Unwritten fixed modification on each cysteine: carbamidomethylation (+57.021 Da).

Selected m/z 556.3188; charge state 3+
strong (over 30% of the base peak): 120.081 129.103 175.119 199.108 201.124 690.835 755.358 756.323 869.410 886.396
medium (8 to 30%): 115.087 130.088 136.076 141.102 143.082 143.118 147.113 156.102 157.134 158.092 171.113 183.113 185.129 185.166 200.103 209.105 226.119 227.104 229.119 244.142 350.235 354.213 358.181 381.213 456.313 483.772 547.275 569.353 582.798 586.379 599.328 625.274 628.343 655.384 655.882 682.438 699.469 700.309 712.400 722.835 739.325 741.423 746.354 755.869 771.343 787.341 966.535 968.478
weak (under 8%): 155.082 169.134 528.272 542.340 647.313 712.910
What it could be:
  SRNPEGDIVLAALRR [99%]
Modifications: none; From protein: Cobaltochelatase subunit CobN (cobN, A0ABY6I545); Location: 466-480; Taxon: Streptomyces peucetius; Residues the ladder does not order: S1-R2, P4-E5, G6-D7, A11-R14
Peak assignments: 175.119: y1; 586.379: y5; 699.469: y6; 350.235: y6^2; 456.313: y8^2; 542.340: y10^2; 655.384: y12^2; 712.400: y13^2; 244.142: b2; 358.181: b3; 756.323: b7; 869.410: b8; 968.478: b9; 158.092: y1-NH3; 569.353: y5-NH3; 682.438: y6-NH3; 655.882: y12^2 iso1

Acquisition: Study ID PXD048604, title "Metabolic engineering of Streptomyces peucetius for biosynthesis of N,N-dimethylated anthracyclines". Sample origin: Streptomyces peucetius subsp. caesius. Digestion of the proteins employed trypsin. The instrument was Q Exactive HF, and the fragmentation method was HCD.